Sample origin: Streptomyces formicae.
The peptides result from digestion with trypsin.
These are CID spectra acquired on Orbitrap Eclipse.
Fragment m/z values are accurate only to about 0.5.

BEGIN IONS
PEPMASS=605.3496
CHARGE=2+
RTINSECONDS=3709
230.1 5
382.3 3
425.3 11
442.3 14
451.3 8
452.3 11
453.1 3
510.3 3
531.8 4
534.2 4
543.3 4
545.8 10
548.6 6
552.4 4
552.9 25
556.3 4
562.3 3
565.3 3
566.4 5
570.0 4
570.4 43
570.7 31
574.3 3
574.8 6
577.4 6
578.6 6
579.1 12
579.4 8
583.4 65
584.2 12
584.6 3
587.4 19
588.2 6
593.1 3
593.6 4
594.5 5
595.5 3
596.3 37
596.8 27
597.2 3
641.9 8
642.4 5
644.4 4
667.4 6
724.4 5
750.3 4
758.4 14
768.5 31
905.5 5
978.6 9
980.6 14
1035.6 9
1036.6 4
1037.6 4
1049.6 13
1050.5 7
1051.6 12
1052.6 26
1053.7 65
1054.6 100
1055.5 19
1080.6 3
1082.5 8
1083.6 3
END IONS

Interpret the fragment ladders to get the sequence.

Given a precursor m/z of 605.3496 and a charge of 2+, the neutral mass equals 1208.685 Da.

Series: y; read from: C-terminus; start: water plus a proton (19.018):
y 442.3: +423.3 = a gap (residues unknown)
y 543.3: +101.0 = T
y 644.4: +101.1 = T
y 758.4: +114.0 = N
From the final y ion to the whole peptide (MH+): 451.3 = F with the terminal +304.21

The b-ion series, read from the N-terminus, with a start of 1.007 (one proton):
b1 452.3: +451.3 = F with the terminal +304.21
b2 566.4: +114.1 = N
b3 667.4: +101.0 = T
b4 768.5: +101.1 = T
b6 978.6: +210.1 = a gap that may be L/I + P (this step gives no order)
b7 1035.6: +57.0 = G
Last b ion to whole peptide (MH+, less water): 156.1 = R

Result: (+304.21)-FNTT{210.1}GR, incomplete where a mass is shown.

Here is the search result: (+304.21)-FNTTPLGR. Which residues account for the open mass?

Gap 210.1 -> PL (210.137)
Its calculated mass is 1208.684 Da, and the precursor gives 1208.685.

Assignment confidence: confident
Ions assigned:
- y(4)-NH3, 425.3
- y(4), 442.3
- b(1), 452.3
- b(1) 13C, 453.1
- y(5), 543.3
- b(2), 566.4
- precursor-H2O++, 596.3
- y(6), 644.4
- b(3), 667.4
- y(7), 758.4
- b(4), 768.5
- b(6), 978.6
- b(7), 1035.6
- b(7) 13C, 1036.6